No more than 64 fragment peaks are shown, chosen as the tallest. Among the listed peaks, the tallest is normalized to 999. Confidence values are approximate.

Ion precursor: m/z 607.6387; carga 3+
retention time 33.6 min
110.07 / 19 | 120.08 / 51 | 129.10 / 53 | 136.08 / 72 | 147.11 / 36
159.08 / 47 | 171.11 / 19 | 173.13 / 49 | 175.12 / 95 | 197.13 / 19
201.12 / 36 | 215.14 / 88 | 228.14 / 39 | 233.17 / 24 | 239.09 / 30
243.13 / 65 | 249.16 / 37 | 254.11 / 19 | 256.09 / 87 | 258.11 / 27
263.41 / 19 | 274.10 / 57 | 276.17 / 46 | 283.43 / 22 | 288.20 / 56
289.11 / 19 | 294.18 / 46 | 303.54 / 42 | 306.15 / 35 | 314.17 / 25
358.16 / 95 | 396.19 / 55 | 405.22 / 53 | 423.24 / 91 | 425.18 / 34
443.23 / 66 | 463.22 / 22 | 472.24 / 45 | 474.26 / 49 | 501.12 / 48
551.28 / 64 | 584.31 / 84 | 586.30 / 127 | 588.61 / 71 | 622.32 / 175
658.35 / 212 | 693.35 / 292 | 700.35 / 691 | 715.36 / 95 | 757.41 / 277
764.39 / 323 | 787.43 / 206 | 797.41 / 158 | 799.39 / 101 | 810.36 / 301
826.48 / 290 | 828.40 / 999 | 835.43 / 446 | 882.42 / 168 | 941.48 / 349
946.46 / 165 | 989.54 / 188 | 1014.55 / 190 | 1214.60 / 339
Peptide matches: {"IEDLSAQTQAAAAEQFK": "99%"}
Molecular formula: C78H125N21O29
Monoisotopic mass: 1819.8952 Da
Error: -0.5 ppm
Organism: Chlamydomonas reinhardtii
Neutral mass: 1819.894 Da
Peak labels: {"835.43": "y8", "764.39": "y7", "693.35": "y6", "622.32": "y5", "946.46": "y9-17", "358.16": "b3", "215.14": "a2", "243.13": "b2", "551.28": "y4", "405.22": "y3-17", "129.10": "y1-18", "120.08": "immonium F", "294.18": "y2", "147.11": "y1"}
Further peaks fit a co-eluting peptide: GSELQNYFTR, 2+, precursor 607.79. Ions: y1 175.12, b3 274.10, y2 276.17, y3 423.24, y4 586.30, y5 700.35, y6 828.40

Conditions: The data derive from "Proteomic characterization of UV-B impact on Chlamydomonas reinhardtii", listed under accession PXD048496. The sample was sourced from Chlamydomonas reinhardtii. Experimental condition: material: cells, membrane-enriched pellet; treatment: control (UV-B blocked); time: 16 h; medium: High Salt Medium. Digestion protease: trypsin. The instrument in this experiment was Q Exactive HF.